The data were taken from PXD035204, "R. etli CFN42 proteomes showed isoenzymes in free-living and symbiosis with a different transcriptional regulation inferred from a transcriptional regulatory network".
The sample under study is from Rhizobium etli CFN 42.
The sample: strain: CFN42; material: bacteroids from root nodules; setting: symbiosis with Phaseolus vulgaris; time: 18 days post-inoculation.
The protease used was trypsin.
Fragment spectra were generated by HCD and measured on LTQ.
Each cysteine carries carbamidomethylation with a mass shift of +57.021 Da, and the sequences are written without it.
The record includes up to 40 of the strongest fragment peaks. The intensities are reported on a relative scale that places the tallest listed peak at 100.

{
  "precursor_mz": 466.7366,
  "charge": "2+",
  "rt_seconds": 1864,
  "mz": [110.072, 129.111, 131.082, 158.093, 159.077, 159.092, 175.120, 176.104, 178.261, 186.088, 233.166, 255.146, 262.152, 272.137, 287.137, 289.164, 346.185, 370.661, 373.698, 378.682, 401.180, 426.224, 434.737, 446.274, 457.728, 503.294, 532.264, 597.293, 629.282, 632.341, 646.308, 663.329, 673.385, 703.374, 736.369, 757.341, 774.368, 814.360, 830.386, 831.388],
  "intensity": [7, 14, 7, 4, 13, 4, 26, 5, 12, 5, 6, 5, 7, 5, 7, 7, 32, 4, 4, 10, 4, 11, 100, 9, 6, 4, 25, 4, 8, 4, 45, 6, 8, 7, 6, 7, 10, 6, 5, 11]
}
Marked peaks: y1+ +R 175.12; b2+ +RD 272.14; b3+ +E 401.18; y1-NH3+ 158.09; y2-NH3+ 255.15; prec-CH4SO++ 434.74; prec-H2O++ 457.73
Hits:
1. RDEM[Oxidation]IPR, probability 90%
Mods: oxidation on M4; Chemical formula: C37H65N13O13S; Calculated monoisotopic mass: 931.4546 Da; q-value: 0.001; Source protein: Transcription termination/antitermination protein NusA (nusA, Q2KDZ3); Protein's organism: Rhizobium etli; Precursor neutral mass: 931.459 Da
Apparently also in the isolation window: TGQNWGNR (2+, m/z 466.72): b2+ 159.08; b3+ 287.14; y2+ 289.16; y3+ 346.19; y4+ 532.26; y5+ 646.31; y6+ 774.37; y7+ 831.39